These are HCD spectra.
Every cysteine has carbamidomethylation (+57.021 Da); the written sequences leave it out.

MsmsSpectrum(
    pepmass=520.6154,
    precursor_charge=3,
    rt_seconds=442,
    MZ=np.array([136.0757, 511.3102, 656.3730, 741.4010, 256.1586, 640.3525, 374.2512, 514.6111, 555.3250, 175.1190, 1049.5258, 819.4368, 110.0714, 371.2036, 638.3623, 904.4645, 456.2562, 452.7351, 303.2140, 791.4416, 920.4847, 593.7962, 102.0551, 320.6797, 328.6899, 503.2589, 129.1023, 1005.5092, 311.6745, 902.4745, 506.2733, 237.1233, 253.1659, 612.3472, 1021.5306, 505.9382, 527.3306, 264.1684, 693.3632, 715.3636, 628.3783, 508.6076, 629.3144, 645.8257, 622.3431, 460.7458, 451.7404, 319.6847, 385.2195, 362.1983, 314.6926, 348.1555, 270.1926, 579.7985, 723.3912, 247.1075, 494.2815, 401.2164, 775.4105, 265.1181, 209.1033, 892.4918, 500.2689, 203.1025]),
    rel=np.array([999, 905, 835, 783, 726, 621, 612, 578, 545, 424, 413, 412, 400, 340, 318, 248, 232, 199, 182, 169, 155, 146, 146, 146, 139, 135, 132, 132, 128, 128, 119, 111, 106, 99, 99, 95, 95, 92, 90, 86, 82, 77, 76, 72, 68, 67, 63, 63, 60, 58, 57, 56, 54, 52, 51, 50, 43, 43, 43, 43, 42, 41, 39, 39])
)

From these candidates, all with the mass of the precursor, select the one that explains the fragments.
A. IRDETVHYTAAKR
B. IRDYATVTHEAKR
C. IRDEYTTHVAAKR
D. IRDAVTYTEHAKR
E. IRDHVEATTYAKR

Result: D, IRDAVTYTEHAKR. Counting the matched b and y ions gives 9 for A, 16 for B, 9 for C, 27 for D and 11 for E.

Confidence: 99%
Identified fragments:
mz,ion
102.06,imm(E)
110.07,imm(H)
136.08,imm(Y)
175.12,y1
209.10,internal HA
237.12,internal TY-CO
247.11,internal TY-H2O
253.17,b2-NH3
256.16,y4^2+
265.12,internal TY
270.19,b2
303.21,y2
311.67,y5-H2O^2+
319.68,b6-H2O^2+
320.68,y5^2+
328.69,b6^2+
362.20,y6-H2O^2+
371.20,y6^2+
374.25,y3
385.22,b3
401.22,b7-H2O^2+
451.74,b8-H2O^2+
452.74,y7^2+
456.26,b4
460.75,b8^2+
494.28,y4-NH3
503.26,y8^2+
511.31,y4
514.61,precursor-H2O^3+
527.33,a5
555.33,b5
579.80,y10-NH3^2+
593.80,b10^2+
622.34,y5-H2O
628.38,a6
629.31,b11^2+
638.36,b6-H2O
640.35,y5
645.83,y11^2+
656.37,b6
693.36,b12^2+
715.36,y12-NH3^2+
723.39,y6-H2O
741.40,y6
791.44,a7
819.44,b7
892.49,a8
902.47,b8-H2O
904.46,y7
920.48,b8
1005.51,y8
1021.53,a9
1049.53,b9